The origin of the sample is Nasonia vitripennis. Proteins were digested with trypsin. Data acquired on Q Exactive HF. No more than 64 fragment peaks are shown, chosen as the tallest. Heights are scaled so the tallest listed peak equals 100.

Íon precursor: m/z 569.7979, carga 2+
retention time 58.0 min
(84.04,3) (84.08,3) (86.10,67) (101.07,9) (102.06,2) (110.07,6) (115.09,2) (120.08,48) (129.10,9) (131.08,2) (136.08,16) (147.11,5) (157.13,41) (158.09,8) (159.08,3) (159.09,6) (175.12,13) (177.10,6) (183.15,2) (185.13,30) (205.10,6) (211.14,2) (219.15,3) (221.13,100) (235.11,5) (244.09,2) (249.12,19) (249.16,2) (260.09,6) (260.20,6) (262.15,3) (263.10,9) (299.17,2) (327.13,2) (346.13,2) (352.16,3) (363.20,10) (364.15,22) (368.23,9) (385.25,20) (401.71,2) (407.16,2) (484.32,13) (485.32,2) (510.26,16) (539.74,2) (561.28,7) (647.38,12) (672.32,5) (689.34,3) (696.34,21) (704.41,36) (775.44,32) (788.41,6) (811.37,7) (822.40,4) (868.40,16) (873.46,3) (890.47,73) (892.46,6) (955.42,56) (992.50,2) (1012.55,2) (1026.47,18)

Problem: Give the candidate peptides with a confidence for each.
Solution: TFDAGYVPLR [99%]

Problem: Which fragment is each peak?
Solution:
221.13,a_2
890.47,y_8
86.10,immonium L/I
120.08,immonium F
704.41,y_6
775.44,y_7
364.15,b_3
385.25,y_3
249.12,b_2
510.26,y_9-H2O++
136.08,immonium Y
175.12,y_1
484.32,y_4
647.38,y_5
263.10,internal-FD
368.23,y_3-NH3
158.09,y_1-NH3
561.28,precursor-NH3++
235.11,internal-FD-CO
183.15,internal-PL-CO
346.13,b_3-H2O
407.16,internal-DAGY
211.14,internal-PL
244.09,internal-DAG
Apparently also in the isolation window: LASGDWFTSR (2+), giving b_2 185.13, y_2 262.15, y_3 363.20, y_5 696.34, y_6 811.37, y_7 868.40, y_8 955.42, y_9 1026.47